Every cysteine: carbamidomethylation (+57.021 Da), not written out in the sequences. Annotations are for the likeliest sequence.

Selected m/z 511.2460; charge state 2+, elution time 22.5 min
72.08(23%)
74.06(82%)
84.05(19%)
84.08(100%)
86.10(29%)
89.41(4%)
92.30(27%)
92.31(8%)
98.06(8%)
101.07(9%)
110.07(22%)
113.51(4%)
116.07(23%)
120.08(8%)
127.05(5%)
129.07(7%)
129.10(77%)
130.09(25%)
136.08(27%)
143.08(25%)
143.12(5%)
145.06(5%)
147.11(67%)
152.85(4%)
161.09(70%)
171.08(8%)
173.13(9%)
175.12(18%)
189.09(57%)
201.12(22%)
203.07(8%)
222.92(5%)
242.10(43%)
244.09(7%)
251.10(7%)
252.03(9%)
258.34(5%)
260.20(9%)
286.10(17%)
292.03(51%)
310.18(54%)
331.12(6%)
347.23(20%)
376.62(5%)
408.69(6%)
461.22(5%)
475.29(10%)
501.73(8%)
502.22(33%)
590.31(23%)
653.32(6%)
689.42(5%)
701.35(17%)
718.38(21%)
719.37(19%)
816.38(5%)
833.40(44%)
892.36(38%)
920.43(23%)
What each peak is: 84.08 K-NH3 immonium; 74.06 a(1); 129.10 y(1)-H2O; 161.09 a(2); 147.11 y(1); 189.09 b(2); 833.40 y(7); 86.10 L/I immonium; 130.09 y(1)-NH3; 590.31 y(5); 920.43 y(8); 201.12 int SL; 718.38 y(6); 347.23 y(3); 84.05 Q-NH3 immonium; 286.10 b(3)-H2O; 701.35 y(6)-NH3; 475.29 y(4); 173.13 int SL-CO; 260.20 y(2); 101.07 Q immonium; 203.07 int SD; 171.08 b(2)-H2O; 244.09 int DQ; 331.12 int SDQ; 408.69 y(7)-NH3++; 816.38 y(7)-NH3
Top hit: TSDQDQSLK
Confidence in the match: 99%
Monoisotopic mass: 1020.4724 Da; Precursor mass error: +5.0 ppm; Cleavages seen: 8 of 8; Protein match: T-lymphocyte surface antigen Ly-9 (Ly9, Q01965); Location: 314-322; Species: Mus musculus; Precursor neutral mass: 1020.477 Da; Order not shown by the fragments: none

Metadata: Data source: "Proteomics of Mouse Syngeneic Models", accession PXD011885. The sample was prepared from Mus musculus. The enzyme used for digestion was trypsin. MS instrument: Q Exactive | fragmentation: HCD.